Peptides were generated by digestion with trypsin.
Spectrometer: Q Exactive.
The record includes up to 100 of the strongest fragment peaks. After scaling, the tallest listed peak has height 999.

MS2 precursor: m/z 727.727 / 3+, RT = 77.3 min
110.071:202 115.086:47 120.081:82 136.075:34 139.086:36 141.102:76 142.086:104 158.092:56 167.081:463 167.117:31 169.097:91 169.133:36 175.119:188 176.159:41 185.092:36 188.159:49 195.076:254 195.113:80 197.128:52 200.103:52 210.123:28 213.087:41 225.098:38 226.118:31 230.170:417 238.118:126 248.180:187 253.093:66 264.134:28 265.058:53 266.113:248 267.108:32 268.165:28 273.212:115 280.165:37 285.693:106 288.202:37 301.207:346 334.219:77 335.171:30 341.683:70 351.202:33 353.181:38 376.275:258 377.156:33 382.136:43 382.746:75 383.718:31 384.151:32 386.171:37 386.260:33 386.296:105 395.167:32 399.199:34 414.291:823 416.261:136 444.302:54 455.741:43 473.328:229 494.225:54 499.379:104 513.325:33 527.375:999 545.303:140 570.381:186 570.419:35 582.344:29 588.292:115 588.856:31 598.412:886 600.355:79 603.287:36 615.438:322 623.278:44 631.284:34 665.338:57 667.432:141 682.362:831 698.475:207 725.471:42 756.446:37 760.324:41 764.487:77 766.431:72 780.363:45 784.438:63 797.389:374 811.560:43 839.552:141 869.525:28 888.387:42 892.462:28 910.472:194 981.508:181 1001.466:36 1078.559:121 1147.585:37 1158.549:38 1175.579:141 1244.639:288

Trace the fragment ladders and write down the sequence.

Precursor record: m/z 727.727 | charge 3+ | neutral mass 2180.159 Da.

Stepping through the y ions from the C-terminus, beginning from water plus a proton (19.018):
y1 175.119: +156.101 = R
y2 288.202: +113.083 = L/I
y3 416.261: +128.059 = Q
y4 545.303: +129.042 = E
y5 682.362: +137.059 = H
y6 797.389: +115.027 = D
y7 910.472: +113.083 = L/I
y8 981.508: +71.036 = A
y9 1078.559: +97.051 = P
Taking the last y ion from MH+ leaves 1102.61 = a gap of unknown composition

From a start of one proton (1.007), the b ions read from the N-terminal end:
b1 301.207: +300.200 = A with the terminal +229.16
b2 414.291: +113.084 = L/I
b3 527.375: +113.084 = L/I
b4 598.412: +71.037 = A
b6 839.552: +241.140 = possibly L/I + Q (order not shown)

Across the two ladders, b 839.552 to the complement of y 1078.559: 264.06 = a gap of unknown composition

From these steps alone: [TMT6plex]-ALLA[gap 241.140][gap 264.06]PALDHEQLR. L = Leu or Ile.

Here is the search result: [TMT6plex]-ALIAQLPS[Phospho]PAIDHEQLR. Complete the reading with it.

QL accounts for the 241.140 gap (calc. 241.143).
PS[Phospho] accounts for the 264.06 gap (calc. 264.051).
Calculated mass 2180.156 Da; observed 2180.159 Da.

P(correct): 99%
Fragment ions: 110.071: imm. H | 141.102: PA-CO internal | 158.092: y1-NH3 | 169.097: PA internal | 175.119: y1 | 200.103: AQ internal | 225.098: DH-CO internal | 230.170: tag ion | 253.093: DH internal | 265.058: PS[Phospho] internal | 267.108: HE internal | 273.212: a1 | 288.202: y2 | 301.207: b1 | 341.683: y5²⁺ | 377.156: HEQ-H2O internal | 382.136: DHE internal | 386.296: a2 | 395.167: HEQ internal | 399.199: y6²⁺ | 414.291: b2 | 416.261: y3 | 455.741: y7²⁺ | 499.379: a3 | 527.375: b3 | 545.303: y4 | 570.419: a4 | 598.412: b4 | 623.278: y10²⁺ | 665.338: y5-NH3 | 682.362: y5 | 780.363: y6-NH3 | 797.389: y6 | 811.560: a6 | 839.552: b6 | 892.462: y7-H2O | 910.472: y7 | 981.508: y8 | 1078.559: y9 | 1147.585: y10-H3PO4 | 1244.639: y11-H3PO4